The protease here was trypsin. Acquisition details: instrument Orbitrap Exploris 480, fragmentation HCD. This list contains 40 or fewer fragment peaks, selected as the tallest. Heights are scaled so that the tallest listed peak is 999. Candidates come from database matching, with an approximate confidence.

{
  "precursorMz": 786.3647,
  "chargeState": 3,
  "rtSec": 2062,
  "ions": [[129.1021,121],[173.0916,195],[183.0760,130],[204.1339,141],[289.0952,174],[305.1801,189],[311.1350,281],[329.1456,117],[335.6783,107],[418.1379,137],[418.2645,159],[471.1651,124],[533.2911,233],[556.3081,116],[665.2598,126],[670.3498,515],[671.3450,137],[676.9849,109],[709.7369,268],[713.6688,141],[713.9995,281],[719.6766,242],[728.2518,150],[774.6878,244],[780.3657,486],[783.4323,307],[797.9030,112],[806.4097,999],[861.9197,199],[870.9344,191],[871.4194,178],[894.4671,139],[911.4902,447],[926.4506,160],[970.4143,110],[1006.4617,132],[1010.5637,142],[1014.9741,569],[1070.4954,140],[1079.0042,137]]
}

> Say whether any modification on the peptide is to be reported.
Yes. Modification(s): carbamidomethylation on C4 and carbamidomethylation on C8.

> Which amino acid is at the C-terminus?
K (lysine).

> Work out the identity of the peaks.
129.1021: y_1-H2O, 173.0916: a_2, 183.0760: b_2-H2O, 204.1339: y_2, 289.0952: internal QC[Carbamidomethyl], 305.1801: y_3, 311.1350: b_3-H2O, 329.1456: b_3, 335.6783: y_6++, 418.1379: internal C[Carbamidomethyl]QE, 418.2645: y_4, 471.1651: b_4-H2O, 533.2911: y_5, 556.3081: y_10++, 665.2598: b_11-H2O++, 670.3498: y_6, 676.9849: y_17+++, 719.6766: y_18+++, 780.3657: precursor-H2O+++, 783.4323: y_7, 797.9030: y_14-NH3++, 806.4097: y_14++, 861.9197: y_15-H2O++, 870.9344: y_15++, 894.4671: y_8-NH3, 911.4902: y_8, 926.4506: y_16-NH3++, 970.4143: b_16++, 1006.4617: y_17-NH3++, 1010.5637: y_9, 1014.9741: y_17++, 1070.4954: y_18-NH3++, 1079.0042: y_18++

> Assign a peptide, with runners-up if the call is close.
EAQC[Carbamidomethyl]QEPC[Carbamidomethyl]KDTVQIHDITGK 99%